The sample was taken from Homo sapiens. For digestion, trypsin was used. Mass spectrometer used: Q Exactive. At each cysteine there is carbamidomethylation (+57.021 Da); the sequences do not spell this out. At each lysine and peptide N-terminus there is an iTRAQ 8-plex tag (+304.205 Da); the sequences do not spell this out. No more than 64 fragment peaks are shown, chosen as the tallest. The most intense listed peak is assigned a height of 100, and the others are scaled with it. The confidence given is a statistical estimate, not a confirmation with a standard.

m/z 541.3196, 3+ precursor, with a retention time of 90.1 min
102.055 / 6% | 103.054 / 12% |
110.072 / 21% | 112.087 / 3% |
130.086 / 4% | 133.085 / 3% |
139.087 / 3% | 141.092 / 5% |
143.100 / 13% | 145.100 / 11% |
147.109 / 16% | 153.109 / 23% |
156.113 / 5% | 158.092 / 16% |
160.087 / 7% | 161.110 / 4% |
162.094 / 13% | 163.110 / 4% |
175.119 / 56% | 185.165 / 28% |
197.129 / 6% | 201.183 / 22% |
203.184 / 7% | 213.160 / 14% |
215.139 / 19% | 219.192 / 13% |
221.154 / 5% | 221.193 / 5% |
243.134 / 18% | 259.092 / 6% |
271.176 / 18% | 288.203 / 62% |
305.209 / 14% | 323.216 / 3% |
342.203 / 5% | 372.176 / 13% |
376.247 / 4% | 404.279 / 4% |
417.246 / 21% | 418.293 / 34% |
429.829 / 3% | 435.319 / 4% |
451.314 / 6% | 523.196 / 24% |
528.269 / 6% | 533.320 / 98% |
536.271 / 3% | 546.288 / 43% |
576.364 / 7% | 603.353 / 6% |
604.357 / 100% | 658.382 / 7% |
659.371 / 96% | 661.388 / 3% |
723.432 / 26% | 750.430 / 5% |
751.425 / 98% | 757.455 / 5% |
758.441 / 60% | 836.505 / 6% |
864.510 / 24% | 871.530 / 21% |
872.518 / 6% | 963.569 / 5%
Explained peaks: 175.119 [y1], 288.203 [y2], 417.246 [y3], 546.288 [y4], 659.371 [y5], 758.441 [y6], 871.530 [y7], 418.293 [b1], 533.320 [b2], 604.357 [b3], 751.425 [b4], 864.510 [b5], 963.569 [b6], 158.092 [y1-NH3], 271.176 [y2-NH3], 528.269 [y4-H2O], 576.364 [a3], 723.432 [a4], 185.165 [int LV-CO], 213.160 [int LV], 215.139 [int LE-CO], 243.134 [int LE], 259.092 [int EQ[+0.9840]], 342.203 [int VLE], 372.176 [int LEQ[+0.9840]], 102.055 [imm. E], 112.087 [imm. R-NH3]
Assignment: LDAFLVLEQ[+0.9840]LR
Estimated confidence: very strong, 99%
Theoretical neutral mass: 1620.9394 Da; Precursor mass error: -1.5 ppm; Cleavages seen: 10 of 10; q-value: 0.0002; Measured neutral mass: 1620.937 Da; Order not fixed by the main ion series: none